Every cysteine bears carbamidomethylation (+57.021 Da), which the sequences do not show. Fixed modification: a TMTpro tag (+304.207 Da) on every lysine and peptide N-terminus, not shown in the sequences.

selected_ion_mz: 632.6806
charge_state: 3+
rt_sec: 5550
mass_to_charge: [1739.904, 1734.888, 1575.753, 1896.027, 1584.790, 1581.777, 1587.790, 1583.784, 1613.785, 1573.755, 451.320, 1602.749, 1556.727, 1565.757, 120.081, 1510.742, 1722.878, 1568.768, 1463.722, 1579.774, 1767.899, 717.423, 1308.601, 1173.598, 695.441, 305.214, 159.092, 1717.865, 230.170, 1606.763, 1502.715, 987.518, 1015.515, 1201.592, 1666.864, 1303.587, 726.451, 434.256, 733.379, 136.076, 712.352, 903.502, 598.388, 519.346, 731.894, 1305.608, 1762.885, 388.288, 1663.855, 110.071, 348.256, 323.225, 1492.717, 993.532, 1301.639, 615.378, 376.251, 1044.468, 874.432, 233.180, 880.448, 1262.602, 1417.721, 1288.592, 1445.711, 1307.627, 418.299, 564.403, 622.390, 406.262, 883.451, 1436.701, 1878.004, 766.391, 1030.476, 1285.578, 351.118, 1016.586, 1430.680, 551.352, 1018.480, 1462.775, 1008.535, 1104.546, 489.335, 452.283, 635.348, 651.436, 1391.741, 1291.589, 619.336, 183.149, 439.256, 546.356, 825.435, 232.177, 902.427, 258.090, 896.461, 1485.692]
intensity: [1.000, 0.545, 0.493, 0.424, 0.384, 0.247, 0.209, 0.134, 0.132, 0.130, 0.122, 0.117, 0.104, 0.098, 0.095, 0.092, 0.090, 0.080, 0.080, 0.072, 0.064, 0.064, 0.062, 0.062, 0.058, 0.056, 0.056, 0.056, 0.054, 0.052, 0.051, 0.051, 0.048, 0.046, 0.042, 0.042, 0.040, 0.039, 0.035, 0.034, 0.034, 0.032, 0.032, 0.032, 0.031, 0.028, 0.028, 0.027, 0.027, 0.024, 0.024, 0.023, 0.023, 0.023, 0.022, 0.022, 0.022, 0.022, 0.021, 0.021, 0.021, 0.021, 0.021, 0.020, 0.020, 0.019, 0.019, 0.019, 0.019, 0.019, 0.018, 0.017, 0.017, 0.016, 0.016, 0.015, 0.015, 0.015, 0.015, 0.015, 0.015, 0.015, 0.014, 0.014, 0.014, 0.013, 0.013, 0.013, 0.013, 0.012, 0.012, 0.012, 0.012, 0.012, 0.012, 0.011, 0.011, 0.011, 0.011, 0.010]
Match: unidentified
Neutral mass: 1895.020 Da

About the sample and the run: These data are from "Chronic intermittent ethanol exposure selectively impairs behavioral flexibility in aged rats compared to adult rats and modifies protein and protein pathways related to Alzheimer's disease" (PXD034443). This one is from Rattus norvegicus. Experimental condition: material: hippocampus; time: young adult (8 weeks old at start); tmt mix: ethanol gavage and water gavage rats; fraction: 18. The peptides result from digestion with trypsin. Spectrometer: Q Exactive HF.